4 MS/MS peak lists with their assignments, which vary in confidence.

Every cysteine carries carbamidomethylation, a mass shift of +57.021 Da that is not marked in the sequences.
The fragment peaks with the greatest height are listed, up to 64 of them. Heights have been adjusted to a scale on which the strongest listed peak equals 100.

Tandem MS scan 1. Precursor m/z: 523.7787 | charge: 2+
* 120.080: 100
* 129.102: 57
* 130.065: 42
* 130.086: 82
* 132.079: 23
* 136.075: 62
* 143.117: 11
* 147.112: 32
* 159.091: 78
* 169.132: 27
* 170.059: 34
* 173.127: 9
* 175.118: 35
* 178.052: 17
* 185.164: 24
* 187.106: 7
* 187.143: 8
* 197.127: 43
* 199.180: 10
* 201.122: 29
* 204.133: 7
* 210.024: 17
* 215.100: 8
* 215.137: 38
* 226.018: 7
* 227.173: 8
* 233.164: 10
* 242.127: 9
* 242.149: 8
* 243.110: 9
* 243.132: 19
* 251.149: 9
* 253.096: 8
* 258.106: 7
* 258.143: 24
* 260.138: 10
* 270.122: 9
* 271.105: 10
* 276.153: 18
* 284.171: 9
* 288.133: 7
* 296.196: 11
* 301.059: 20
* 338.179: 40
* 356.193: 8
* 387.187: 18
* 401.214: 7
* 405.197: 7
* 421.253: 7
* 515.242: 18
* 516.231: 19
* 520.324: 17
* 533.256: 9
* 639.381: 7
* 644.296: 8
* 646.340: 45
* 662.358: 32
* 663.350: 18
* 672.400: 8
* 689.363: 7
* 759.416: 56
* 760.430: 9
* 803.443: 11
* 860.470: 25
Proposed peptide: WTLLQEQ[+0.9840]K - near certain
Annotation: 130.086 = y1-NH3, 159.091 = Imm-W, 129.102 = y1-H2O, 759.416 = y6, 646.340 = y5, 147.112 = y1, 860.470 = y7, 258.143 = y2-H2O, 516.231 = y4-NH3, 276.153 = y2, 515.242 = y4-H2O, 387.187 = y3-H2O, 260.138 = a2, 533.256 = y4, 270.122 = b2-H2O, 288.133 = b2, 405.197 = y3, 401.214 = b3

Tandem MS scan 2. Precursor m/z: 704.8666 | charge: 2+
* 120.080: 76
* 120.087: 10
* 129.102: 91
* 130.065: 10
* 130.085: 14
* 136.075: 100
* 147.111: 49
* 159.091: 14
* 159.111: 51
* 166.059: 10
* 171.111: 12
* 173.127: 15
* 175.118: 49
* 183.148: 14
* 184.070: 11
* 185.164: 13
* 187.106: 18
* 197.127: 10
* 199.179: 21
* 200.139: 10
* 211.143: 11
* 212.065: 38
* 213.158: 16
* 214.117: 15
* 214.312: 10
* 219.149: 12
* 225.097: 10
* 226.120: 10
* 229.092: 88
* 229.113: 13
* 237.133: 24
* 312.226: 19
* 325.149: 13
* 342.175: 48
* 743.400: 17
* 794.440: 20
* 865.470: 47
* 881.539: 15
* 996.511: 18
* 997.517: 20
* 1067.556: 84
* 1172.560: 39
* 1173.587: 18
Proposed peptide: NNIAMALE[+14.0157]VTYR - very likely
Annotation: 136.075 = Imm-Y, 229.092 = b2, 1067.556 = y9, 175.118 = y1, 342.175 = b3, 865.470 = y7, 212.065 = b2-NH3, 794.440 = y6, 997.517 = y8+i, 996.511 = y8, 325.149 = b3-NH3

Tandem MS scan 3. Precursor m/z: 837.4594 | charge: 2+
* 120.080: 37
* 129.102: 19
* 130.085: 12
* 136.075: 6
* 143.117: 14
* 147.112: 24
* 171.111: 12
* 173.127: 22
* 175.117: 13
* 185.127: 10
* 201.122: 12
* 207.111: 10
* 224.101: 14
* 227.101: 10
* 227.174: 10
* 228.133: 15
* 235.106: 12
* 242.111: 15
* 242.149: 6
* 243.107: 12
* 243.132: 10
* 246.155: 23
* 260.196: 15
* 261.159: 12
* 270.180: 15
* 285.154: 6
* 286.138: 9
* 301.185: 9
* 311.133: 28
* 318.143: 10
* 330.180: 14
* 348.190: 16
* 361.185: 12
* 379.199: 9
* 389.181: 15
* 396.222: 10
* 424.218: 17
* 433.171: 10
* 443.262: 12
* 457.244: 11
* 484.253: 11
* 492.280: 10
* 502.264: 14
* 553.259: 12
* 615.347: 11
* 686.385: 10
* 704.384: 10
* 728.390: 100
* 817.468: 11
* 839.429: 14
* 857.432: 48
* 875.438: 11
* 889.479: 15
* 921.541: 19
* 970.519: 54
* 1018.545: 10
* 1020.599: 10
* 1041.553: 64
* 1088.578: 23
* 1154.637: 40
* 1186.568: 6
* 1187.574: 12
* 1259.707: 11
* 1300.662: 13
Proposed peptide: ATSFLLALEPE[+14.0157]LEAR - toss-up; else ATSFLLALEPELE[+14.0157]AR - toss-up
Annotation for the first candidate: 728.390 = y6, 1041.553 = y9, 970.519 = y8, 857.432 = y7, 1154.637 = y10, 120.080 = Imm-F, 246.155 = y2, 348.190 = int. SFL, 242.111 = b3-H2O, 389.181 = b4-H2O, 502.264 = b5-H2O, 330.180 = int. SFL-H2O, 839.429 = y7-H2O, 175.117 = y1, 261.159 = int. FL, 235.106 = int. SF, 615.347 = b6-H2O, 185.127 = int. LA, 243.132 = int. LE, 207.111 = int. SF-CO, 686.385 = b7-H2O, 227.101 = int. EP, 227.174 = int. LL

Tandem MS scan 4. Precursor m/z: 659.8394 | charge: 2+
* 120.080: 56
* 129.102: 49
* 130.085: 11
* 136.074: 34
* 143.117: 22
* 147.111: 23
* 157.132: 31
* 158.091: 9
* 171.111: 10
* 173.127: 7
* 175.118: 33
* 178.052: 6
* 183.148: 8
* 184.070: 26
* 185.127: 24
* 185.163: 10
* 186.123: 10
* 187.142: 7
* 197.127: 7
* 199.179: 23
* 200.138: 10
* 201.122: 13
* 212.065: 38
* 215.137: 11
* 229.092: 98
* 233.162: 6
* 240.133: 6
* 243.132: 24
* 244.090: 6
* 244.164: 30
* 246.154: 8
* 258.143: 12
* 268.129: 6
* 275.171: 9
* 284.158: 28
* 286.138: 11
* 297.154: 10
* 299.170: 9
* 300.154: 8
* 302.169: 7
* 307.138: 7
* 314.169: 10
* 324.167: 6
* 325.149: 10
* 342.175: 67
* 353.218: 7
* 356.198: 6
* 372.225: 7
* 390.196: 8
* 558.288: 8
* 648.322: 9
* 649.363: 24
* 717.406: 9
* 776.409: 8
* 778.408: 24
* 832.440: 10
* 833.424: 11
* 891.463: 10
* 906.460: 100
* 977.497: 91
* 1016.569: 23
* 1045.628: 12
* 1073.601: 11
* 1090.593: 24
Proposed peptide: NNLAGAEE[+14.0157]LFAR - very likely
Annotation: 906.460 = y8, 229.092 = b2, 977.497 = y9, 342.175 = b3, 120.080 = Imm-F, 212.065 = b2-NH3, 175.118 = y1, 157.132 = int. LA-CO, 649.363 = y5, 778.408 = y6, 185.127 = int. LA, 1090.593 = y10, 325.149 = b3-NH3, 158.091 = y1-NH3, 299.170 = int. NLA, 246.154 = y2, 324.167 = b3-H2O

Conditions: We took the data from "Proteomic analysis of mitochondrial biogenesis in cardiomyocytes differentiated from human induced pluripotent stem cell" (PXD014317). Species listed for the study: Homo sapiens and Mus musculus. Protease used: trypsin. Instrument: Q Exactive.